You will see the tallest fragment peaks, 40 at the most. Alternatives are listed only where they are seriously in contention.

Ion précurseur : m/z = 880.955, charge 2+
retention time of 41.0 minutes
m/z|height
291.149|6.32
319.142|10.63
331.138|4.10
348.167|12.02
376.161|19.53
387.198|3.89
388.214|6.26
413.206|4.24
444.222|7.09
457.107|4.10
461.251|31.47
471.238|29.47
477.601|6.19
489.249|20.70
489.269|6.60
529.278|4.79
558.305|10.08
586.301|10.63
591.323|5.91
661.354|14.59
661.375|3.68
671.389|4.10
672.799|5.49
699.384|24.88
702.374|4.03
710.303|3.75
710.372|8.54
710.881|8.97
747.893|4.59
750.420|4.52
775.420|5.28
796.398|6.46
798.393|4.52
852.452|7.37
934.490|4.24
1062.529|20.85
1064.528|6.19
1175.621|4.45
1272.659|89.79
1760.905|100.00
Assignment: GIGGGFPIGAC[+57.0215]LATAEAAK, probability 0.90
Monoisotopic mass: 1759.8927 Da | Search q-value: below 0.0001 | Protein: Acetylornithine aminotransferase (argD, Q57F57) | Order not shown by the fragments: I2-G5, G9-L12, A13-T14, A15-K19
Fragment matches: y5 = 489.27 | y7 = 661.35 | y11 = 1062.53 | y12 = 1175.62 | y14²⁺ = 710.37 | y18²⁺ = 852.45 | b6 = 489.25 | b7 = 586.30 | b8 = 699.38 | b14 = 1272.66 | b6-H2O = 471.24 | a6 = 461.25 | a7 = 558.31 | a8 = 671.39 | parent = 1760.91 | GGGF internal = 319.14

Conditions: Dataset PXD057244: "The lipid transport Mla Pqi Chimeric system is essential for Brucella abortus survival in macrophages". The sample originates from Brucella abortus. Sample details: material: cell lysate; extract: Strep-tag affinity pull-down of MpcA (MagStrep XT beads). The sample was digested using trypsin. The instrument was timsTOF Pro.